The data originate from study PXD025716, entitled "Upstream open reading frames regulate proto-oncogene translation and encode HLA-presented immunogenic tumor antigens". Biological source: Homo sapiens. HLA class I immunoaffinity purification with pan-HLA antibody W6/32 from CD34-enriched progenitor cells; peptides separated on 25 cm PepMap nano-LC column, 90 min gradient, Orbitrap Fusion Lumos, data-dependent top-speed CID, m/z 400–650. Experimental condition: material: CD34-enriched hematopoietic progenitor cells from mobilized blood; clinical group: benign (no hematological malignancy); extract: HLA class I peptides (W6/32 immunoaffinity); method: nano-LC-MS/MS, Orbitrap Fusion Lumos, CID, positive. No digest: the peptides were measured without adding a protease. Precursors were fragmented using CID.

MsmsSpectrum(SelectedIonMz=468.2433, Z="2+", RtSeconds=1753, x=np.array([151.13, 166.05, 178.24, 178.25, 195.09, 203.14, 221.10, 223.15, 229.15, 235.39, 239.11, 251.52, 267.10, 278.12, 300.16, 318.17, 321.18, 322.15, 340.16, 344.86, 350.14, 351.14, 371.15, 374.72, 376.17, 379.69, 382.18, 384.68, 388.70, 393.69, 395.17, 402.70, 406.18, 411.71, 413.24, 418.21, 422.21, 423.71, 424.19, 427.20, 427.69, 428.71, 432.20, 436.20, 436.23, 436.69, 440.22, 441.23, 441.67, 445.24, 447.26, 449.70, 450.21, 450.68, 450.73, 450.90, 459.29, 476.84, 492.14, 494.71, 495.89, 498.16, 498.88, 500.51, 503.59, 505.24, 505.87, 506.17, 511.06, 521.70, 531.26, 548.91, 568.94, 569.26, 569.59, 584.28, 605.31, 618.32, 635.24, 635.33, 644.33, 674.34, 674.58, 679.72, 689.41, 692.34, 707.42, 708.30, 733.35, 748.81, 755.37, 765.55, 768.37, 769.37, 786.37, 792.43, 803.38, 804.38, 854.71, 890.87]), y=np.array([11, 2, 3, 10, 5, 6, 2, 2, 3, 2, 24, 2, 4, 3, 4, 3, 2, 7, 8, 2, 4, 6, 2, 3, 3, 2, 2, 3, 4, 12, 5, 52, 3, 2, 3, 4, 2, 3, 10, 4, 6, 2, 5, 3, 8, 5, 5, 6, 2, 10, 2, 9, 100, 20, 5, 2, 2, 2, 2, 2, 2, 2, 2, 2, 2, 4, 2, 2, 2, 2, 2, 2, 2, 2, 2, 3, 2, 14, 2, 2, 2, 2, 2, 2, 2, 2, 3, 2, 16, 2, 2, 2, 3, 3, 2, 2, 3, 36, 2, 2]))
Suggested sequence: SRSSSLDAL
Confidence: 99%
Other possibilities: none close
Monoisotopic mass: 934.4720 Da; Backbone bonds with an ion: 7 of 8; From protein: Uncharacterized protein C1orf198 (C1orf198, Q9H425); Protein positions: 171-179; Taxon: Homo sapiens; Order not shown by the fragments: S1-R2
Explained peaks: b8++ = 402.70 | b8 = 804.38 | b7 = 733.35 | b6 = 618.32 | b8-H2O++ = 393.69 | y2 = 203.14 | b5 = 505.24 | y3-H2O = 300.16 | b4 = 418.21 | y4-H2O = 413.24 | y3 = 318.17 | y7-H2O = 674.34 | b8-H2O = 786.37 | y6 = 605.31 | y7 = 692.34
Probably mixed in: FPHTTPSM[+15.9949]/2 at m/z 467.21, with y1 = 166.05 | y3 = 350.14 | b3 = 382.18 | b5 = 584.28 | b7 = 768.37